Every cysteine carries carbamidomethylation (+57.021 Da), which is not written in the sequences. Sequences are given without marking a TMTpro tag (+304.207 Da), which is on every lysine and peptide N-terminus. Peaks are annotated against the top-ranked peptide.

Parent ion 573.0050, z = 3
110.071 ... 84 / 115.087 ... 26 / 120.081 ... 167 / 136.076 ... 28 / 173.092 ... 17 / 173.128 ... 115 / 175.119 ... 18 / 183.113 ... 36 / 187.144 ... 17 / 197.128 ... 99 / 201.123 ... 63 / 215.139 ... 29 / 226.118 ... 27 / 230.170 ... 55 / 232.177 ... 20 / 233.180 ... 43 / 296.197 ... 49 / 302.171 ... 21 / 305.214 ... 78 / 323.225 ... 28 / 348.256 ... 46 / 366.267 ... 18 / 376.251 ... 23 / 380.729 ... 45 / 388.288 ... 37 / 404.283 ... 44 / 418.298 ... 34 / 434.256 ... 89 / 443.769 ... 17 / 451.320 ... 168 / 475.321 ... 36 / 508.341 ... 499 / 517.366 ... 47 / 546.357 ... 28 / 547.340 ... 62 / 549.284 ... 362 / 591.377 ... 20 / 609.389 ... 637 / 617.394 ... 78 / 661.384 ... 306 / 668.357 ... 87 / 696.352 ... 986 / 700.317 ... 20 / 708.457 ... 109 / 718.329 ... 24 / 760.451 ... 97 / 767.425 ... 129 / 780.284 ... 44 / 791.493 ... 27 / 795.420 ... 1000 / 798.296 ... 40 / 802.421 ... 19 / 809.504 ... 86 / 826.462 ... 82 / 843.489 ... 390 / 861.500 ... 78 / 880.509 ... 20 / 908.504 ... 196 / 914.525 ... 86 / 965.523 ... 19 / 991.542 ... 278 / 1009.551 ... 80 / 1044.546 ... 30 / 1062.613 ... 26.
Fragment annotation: y1 451.320, y2 508.341, y3 609.389, y4 708.457, y5 809.504, b1 434.256, b2 549.284, b3 696.352, b4 795.420, b5 908.504, b6 1009.551, y3-H2O 591.377, y5-H2O 791.493, b6-H2O 991.542, a3 668.357, a4 767.425, a5 880.509, internal TV-CO 173.128, internal TV-H2O 183.113, internal LT-CO 187.144, internal LT-H2O 197.128, internal TV 201.123, internal LT 215.139, internal TVT 302.171, immonium F 120.081, intact tag 305.214
Candidates, best first:
  EDFVLTVTGK: 0.99
Modifications: only the fixed ones | Chemical formula: C66[13C]14H131N13[15N]4O23 | Precursor mass error: -1.3 ppm | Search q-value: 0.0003 | Order taken from the database: none

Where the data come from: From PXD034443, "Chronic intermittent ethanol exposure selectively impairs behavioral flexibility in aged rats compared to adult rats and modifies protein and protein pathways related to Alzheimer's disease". Source species: Rattus norvegicus. Cleaved with trypsin. Recorded on Q Exactive HF.